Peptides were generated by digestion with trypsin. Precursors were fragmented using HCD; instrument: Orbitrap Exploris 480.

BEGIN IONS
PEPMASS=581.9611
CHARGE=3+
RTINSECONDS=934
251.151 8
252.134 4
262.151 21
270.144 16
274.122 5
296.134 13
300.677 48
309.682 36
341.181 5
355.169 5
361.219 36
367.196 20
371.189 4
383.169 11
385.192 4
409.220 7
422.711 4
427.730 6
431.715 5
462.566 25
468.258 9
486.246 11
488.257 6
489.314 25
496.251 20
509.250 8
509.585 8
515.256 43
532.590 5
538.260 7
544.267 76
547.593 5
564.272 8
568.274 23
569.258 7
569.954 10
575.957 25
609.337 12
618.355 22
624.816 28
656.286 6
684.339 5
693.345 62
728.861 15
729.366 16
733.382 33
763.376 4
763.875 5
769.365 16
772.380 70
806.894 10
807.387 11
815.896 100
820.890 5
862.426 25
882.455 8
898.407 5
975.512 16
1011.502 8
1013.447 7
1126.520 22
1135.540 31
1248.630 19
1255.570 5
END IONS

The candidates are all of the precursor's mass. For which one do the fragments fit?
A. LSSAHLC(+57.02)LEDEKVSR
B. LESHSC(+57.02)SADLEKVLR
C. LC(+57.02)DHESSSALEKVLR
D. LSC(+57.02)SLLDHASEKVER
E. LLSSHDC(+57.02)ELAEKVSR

Pick A, LSSAHLC(+57.02)LEDEKVSR. b and y ions matched in the spectrum: 26 for A, 1 for B, 2 for C, 2 for D and 8 for E.

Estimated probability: 99%
Fragment assignments: 251.151 is int. HL, 262.151 is y2, 270.144 is b3-H2O, 274.122 is int. LC(+57.02), 296.134 is int. SAH, 300.677 is y5-H2O(2+), 309.682 is y5(2+), 341.181 is b4-H2O, 361.219 is y3, 367.196 is y6(2+), 383.169 is int. SSAH, 409.220 is int. SAHL, 422.711 is y7-H2O(2+), 431.715 is y7(2+), 468.258 is a5, 486.246 is y12(3+), 488.257 is y8(2+), 489.314 is y4, 496.251 is b5, 515.256 is y13(3+), 544.267 is y14(3+), 568.274 is y9(2+), 575.957 is prec-H2O(3+), 609.337 is b6, 618.355 is y5, 624.816 is y10(2+), 684.339 is y11-H2O(2+), 693.345 is y11(2+), 728.861 is y12(2+), 729.366 is y12(2+) iso1, 733.382 is y6, 763.376 is y13-H2O(2+), 763.875 is y13-H2O(2+) iso1, 769.365 is b7, 772.380 is y13(2+), 806.894 is y14-H2O(2+), 807.387 is y14-NH3(2+), 815.896 is y14(2+), 862.426 is y7, 882.455 is b8, 975.512 is y8, 1011.502 is b9, 1126.520 is b10, 1135.540 is y9, 1248.630 is y10, 1255.570 is b11